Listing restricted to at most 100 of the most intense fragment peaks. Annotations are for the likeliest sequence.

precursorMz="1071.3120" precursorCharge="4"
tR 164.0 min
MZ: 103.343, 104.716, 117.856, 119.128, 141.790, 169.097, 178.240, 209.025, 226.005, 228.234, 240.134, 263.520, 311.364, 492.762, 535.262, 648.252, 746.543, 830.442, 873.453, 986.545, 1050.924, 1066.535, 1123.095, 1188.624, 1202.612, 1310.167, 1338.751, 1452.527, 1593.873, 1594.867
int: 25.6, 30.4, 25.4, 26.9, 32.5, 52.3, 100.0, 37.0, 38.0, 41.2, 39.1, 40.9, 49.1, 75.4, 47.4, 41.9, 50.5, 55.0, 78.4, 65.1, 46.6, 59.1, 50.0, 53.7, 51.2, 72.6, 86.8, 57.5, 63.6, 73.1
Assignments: 873.453: y8, 986.545: y9, 1338.751: y13, 1593.873: y16, 830.442: b6, 1202.612: b10, 1066.535: b18^2, 1123.095: b19^2, 240.134: int APA, 1594.867: y16 13C
Possible sequences:
1) (tmt)-AAEDTLTAEALLSAMREELSASQAPASPAALLC(cam)TPGLGLR (low, 60%)

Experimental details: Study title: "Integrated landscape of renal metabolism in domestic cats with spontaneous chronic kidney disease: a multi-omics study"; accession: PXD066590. This sample is of Felis catus origin. Recorded for this sample: material: kidney cortex. Digestion was done with trypsin. Mass spectrometer used: Orbitrap Fusion Lumos.